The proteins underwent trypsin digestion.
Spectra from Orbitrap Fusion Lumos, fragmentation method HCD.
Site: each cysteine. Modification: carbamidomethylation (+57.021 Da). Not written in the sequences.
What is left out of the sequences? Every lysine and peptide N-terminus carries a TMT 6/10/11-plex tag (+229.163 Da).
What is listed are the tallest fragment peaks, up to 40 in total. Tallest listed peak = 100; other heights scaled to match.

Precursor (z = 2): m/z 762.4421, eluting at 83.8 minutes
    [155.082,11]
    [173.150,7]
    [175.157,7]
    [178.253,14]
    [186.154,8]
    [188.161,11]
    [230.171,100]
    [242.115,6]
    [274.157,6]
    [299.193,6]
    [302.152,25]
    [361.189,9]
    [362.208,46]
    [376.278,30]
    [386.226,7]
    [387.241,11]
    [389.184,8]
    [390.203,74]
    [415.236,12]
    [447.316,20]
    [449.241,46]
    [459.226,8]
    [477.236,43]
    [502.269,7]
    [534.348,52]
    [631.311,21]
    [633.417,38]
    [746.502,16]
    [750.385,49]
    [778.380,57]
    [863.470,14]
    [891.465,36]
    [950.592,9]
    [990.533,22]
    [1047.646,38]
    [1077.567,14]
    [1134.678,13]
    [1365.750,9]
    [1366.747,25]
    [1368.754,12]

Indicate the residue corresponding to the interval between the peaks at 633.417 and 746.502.
Delta = 113.085; match: leucine or isoleucine (L/I) (residue mass 113.084).

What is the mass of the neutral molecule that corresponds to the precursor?
1522.870 Da, which is the difference m/z − 1.00728 multiplied by 2.

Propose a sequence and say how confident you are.
CSPGFIVSAK
Conf.: 99%

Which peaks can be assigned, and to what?
155.082 -> internal PG | 230.171 -> tag ion | 242.115 -> internal SPG | 302.152 -> internal PGF | 362.208 -> a1 | 376.278 -> y1 | 389.184 -> internal SPGF | 390.203 -> b1 | 415.236 -> internal PGFI | 447.316 -> y2 | 449.241 -> a2 | 459.226 -> b2-H2O | 477.236 -> b2 | 534.348 -> y3 | 631.311 -> b4 | 633.417 -> y4 | 746.502 -> y5 | 750.385 -> a5 | 778.380 -> b5 | 863.470 -> a6 | 891.465 -> b6 | 950.592 -> y7 | 990.533 -> b7 | 1047.646 -> y8 | 1077.567 -> b8 | 1134.678 -> y9

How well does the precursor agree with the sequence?
Calculated m/z: 762.4364; error: +7.4 ppm.

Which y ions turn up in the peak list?
y1, y2, y3, y4, y5, y7, y8 and y9.